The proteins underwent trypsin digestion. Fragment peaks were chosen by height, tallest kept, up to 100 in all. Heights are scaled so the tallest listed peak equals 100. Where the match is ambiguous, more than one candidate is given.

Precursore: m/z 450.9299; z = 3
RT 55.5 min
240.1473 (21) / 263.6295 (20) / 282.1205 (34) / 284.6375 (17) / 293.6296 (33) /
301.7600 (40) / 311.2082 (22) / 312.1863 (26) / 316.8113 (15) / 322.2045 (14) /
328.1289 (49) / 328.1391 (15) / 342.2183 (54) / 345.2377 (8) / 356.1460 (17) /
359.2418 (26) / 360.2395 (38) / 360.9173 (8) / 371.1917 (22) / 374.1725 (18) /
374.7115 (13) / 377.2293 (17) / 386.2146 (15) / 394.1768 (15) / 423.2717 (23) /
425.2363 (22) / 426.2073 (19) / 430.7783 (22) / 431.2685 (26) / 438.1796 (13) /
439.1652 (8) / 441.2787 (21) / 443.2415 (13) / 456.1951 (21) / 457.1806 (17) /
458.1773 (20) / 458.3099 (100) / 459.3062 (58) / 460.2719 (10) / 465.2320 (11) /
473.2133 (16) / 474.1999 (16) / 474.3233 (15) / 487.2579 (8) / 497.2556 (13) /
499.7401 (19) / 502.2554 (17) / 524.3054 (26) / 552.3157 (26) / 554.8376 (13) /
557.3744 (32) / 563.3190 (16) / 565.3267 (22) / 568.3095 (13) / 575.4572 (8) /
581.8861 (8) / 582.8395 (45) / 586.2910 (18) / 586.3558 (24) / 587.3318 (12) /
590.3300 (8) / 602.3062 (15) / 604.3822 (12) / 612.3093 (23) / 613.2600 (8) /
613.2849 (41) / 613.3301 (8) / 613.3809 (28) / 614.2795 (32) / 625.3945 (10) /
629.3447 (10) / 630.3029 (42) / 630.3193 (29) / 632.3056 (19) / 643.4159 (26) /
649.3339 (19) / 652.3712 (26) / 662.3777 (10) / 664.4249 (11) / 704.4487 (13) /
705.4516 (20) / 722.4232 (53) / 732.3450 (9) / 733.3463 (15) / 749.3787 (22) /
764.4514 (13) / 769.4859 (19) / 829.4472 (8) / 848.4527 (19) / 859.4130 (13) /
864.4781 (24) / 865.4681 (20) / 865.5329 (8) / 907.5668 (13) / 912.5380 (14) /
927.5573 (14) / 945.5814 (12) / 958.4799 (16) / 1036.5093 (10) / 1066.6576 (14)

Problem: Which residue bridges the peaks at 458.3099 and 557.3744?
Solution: The interval measures 99.0645 and matches valine (V), residue mass 99.0684.

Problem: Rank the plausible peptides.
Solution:
1) QNFTRFVVLAR [98%]

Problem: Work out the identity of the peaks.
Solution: 359.24 is y3, 458.31 is y4, 557.37 is y5, 704.45 is y6, 430.78 is y7++, 554.84 is y9++, 342.22 is y3-NH3, 441.28 is y4-NH3, 473.21 is b4-H2O, 474.20 is b4-NH3, 630.30 is b5-NH3

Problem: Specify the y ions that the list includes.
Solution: y3, y4, y5, y6, y7 and y9.